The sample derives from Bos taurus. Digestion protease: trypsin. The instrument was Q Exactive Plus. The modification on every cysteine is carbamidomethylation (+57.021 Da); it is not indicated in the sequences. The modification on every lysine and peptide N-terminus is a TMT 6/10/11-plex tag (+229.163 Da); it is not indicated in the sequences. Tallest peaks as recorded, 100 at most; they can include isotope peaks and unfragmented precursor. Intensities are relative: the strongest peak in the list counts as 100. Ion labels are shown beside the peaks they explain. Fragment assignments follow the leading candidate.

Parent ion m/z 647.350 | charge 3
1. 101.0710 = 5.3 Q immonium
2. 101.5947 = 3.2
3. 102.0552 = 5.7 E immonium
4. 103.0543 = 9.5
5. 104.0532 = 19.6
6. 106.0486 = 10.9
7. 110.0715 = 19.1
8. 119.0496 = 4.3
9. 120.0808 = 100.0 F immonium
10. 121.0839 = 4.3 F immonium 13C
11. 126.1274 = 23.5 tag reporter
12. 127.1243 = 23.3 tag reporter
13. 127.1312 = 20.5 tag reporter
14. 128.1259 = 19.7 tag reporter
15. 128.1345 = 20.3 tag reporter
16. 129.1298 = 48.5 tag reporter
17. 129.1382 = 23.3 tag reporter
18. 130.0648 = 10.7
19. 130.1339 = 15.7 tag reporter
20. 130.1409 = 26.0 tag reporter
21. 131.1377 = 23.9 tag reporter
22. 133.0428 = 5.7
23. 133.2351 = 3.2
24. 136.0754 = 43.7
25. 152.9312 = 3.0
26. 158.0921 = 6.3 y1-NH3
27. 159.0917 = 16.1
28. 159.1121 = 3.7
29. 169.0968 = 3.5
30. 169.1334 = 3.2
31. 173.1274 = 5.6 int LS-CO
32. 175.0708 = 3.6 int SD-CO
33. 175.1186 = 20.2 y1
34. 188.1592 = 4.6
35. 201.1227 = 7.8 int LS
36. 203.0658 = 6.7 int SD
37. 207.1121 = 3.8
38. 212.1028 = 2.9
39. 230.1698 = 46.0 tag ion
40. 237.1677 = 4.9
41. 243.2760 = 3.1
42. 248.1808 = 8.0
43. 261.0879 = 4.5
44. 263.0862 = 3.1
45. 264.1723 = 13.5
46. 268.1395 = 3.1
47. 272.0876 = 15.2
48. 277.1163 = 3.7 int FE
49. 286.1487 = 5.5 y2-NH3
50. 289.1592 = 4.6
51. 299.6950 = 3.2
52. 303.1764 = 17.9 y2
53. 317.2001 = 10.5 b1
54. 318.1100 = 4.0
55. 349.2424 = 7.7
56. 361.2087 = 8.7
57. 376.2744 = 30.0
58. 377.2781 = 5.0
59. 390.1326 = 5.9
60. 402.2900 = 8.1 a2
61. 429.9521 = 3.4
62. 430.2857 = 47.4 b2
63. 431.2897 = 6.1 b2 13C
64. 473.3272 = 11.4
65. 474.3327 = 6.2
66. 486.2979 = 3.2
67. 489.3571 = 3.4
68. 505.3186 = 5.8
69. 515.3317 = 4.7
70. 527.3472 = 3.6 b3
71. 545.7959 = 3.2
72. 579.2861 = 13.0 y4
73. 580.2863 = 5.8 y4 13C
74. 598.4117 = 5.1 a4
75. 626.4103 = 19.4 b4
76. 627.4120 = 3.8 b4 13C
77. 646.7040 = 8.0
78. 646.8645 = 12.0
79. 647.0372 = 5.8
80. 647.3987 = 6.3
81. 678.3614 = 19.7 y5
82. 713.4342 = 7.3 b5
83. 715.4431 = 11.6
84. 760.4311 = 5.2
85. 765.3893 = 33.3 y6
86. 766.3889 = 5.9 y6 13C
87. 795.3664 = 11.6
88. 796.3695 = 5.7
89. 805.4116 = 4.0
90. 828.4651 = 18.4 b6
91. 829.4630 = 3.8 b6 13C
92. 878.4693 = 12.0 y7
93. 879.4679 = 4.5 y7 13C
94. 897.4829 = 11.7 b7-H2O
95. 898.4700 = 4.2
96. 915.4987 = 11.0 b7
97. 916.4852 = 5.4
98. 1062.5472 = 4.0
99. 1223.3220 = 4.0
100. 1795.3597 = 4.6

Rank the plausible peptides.
SLPVSDSFLSVFEQR
Match probability: 0.99
Close rivals: none close

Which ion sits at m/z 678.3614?
The signal at m/z 678.3614 is annotated y5: the last 5 residues (VFEQR), charge 1+.

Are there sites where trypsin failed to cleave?
No missed cleavages.

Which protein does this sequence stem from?
Complement component C8 gamma chain (C8G, A0A3Q1MRQ2), residues 304 to 318.